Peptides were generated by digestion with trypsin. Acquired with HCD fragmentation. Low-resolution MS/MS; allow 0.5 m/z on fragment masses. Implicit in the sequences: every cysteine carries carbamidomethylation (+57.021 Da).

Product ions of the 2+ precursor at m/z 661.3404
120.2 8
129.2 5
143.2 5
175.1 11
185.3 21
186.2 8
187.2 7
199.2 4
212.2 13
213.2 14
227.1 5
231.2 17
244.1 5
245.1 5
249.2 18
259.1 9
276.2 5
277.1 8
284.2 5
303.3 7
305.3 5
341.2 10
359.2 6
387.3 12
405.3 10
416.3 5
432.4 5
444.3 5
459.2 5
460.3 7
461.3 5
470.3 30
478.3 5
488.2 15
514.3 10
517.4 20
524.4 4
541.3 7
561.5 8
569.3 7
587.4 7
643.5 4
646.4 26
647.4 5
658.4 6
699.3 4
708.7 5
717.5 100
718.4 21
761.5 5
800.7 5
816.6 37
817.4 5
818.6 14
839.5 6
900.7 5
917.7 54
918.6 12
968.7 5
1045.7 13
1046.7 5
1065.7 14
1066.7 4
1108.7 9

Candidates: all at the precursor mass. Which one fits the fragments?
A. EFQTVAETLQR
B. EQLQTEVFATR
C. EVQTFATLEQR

Option A, EFQTVAETLQR. Series b and y, matched ions: 13 for A, 3 for B and 6 for C.

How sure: 99%
Fragment annotation:
m/z 120.2: imm. F
m/z 175.1: y(1)
m/z 249.2: a(2)
m/z 259.1: b(2)-H2O
m/z 277.1: b(2)
m/z 303.3: y(2)
m/z 387.3: b(3)-H2O
m/z 405.3: b(3)
m/z 416.3: y(3)
m/z 478.3: a(4)
m/z 488.2: b(4)-H2O
m/z 517.4: y(4)
m/z 587.4: b(5)-H2O
m/z 646.4: y(5)
m/z 647.4: y(5) isotope
m/z 658.4: b(6)-H2O
m/z 717.5: y(6)
m/z 718.4: y(6) isotope
m/z 816.6: y(7)
m/z 817.4: y(7) isotope
m/z 917.7: y(8)
m/z 918.6: y(8) isotope
m/z 1045.7: y(9)
m/z 1046.7: y(9) isotope